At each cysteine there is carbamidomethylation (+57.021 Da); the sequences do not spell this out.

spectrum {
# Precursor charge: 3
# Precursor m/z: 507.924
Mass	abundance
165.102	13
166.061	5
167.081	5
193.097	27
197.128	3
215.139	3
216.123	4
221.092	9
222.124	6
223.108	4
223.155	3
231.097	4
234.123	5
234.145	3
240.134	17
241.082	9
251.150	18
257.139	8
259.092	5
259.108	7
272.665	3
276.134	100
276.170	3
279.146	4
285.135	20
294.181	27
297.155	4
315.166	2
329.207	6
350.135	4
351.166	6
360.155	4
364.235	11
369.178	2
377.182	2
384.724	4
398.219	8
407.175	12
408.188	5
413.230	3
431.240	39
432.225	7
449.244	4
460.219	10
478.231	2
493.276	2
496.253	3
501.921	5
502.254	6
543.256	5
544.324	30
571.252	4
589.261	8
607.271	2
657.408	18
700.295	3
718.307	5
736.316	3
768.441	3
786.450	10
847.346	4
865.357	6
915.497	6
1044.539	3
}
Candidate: Q[Deamidated]KGYEEEIIHFK [near certain]
Calculated monoisotopic mass: 1520.7511 Da | Share of listed intensity explained: 63% | Bond coverage: 8 of 11 | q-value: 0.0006 | Protein: DNA repair protein RAD50 (RAD50, Q92878)
Explained peaks: 193.097 is GY-CO internal | 216.123 is y_3++ | 221.092 is GY internal | 223.155 is IH-CO internal | 231.097 is EE-CO internal | 240.134 is b_2-H2O+ | 241.082 is EE-H2O internal | 251.150 is IH internal | 257.139 is HF-CO internal | 259.092 is EE internal | 272.665 is y_4++ | 276.170 is y_2-H2O+ | 285.135 is HF internal | 294.181 is y_2+ | 297.155 is b_3-H2O+ | 315.166 is b_3+ | 329.207 is y_5++ | 350.135 is GYE internal | 364.235 is IIH internal | 384.724 is y_6-H2O++ | 398.219 is IHF internal | 413.230 is y_3-H2O+ | 431.240 is y_3+ | 449.244 is y_7-H2O++ | 460.219 is b_4-H2O+ | 478.231 is b_4+ | 493.276 is EIIH internal | 501.921 is prec-H2O+++ | 502.254 is prec-H2O+++ isotope | 544.324 is y_4+ | 589.261 is b_5-H2O+ | 607.271 is b_5+ | 657.408 is y_5+ | 718.307 is b_6-H2O+ | 736.316 is b_6+ | 768.441 is y_6-H2O+ | 786.450 is y_6+ | 847.346 is b_7-H2O+ | 865.357 is b_7+ | 915.497 is y_7+ | 1044.539 is y_8+

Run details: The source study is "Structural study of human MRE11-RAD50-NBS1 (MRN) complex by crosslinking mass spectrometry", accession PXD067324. The sample was prepared from Homo sapiens. Sample details: material: purified recombinant MRN complex with ATM and DNA; strain: Expi293F (expression host); treatment: BS3 crosslinking with 80 bp dsDNA, ATP and ATM; extract: in-gel trypsin digest. Protein cleavage by trypsin. What were the spectra measured on? Orbitrap Exploris 480. Multiply charged fragments may be listed at their singly charged m/z, since the data were charge-deconvoluted.